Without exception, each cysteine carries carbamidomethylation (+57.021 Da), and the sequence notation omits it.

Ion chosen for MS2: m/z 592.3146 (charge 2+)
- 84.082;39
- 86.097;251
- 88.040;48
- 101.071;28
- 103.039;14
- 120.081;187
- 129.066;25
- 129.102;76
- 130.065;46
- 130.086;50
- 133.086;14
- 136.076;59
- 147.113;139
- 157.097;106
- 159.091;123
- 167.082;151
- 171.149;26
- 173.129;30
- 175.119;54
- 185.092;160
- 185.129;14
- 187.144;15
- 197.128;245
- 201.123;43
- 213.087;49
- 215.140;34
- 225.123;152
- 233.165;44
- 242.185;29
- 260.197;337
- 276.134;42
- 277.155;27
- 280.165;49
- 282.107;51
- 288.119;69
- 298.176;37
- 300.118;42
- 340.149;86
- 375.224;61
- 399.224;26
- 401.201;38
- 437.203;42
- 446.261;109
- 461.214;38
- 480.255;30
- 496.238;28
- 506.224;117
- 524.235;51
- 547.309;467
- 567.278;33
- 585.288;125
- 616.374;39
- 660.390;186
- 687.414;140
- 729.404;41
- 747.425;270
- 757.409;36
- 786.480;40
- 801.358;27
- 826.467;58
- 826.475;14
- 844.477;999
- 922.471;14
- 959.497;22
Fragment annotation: imm. K-NH3 at 84.082, imm. L/I at 86.097, imm. D at 88.040, imm. Q at 101.071, y1-H2O+ at 129.102, y1-NH3+ at 130.086, y1+ at 147.113, internal PS-CO at 157.097, internal PS-H2O at 167.082, internal SL-CO at 173.129, internal PS at 185.092, internal LT-CO at 187.144, a2+ at 197.128, internal SL at 201.123, internal DP at 213.087, internal LT at 215.140, b2+ at 225.123, y2-H2O+ at 242.185, y2+ at 260.197, internal PSL-H2O at 280.165, internal DPS-H2O at 282.107, internal TAD at 288.119, internal PSL at 298.176, internal DPS at 300.118, b3+ at 340.149, y3+ at 375.224, internal PSLT at 399.224, internal LTAD at 401.201, b4+ at 437.203, y4+ at 446.261, y9++ at 480.255, a5+ at 496.238, b5-H2O+ at 506.224, b5+ at 524.235, y5+ at 547.309, internal PSLTAD at 585.288, y6+ at 660.390, y7+ at 747.425, y8-H2O+ at 826.467, y8+ at 844.477, y9+ at 959.497
Candidates, best first:
- [-17.0265]-QIDPSLTADLK, 99%
Molecular formula: C52H86N12O19
Calculated mass: 1182.6132 Da
Error: +1.2 ppm
Share of listed intensity explained: 82%
Cleavages seen: 9 of 10
Order not fixed by the main ion series: Q1-I2

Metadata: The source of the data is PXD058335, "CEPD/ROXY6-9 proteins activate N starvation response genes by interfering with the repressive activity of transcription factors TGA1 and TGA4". organism=Arabidopsis thaliana. Sample conditions: strain: Col-0; material: root; treatment: biotin 150 µM, 1 h; extract: streptavidin pull-down of biotinylated proteins. Peptides were generated by digestion with trypsin. The data come from Q Exactive HF. Where isotope peaks gave a fragment's charge, it was converted to its singly charged m/z.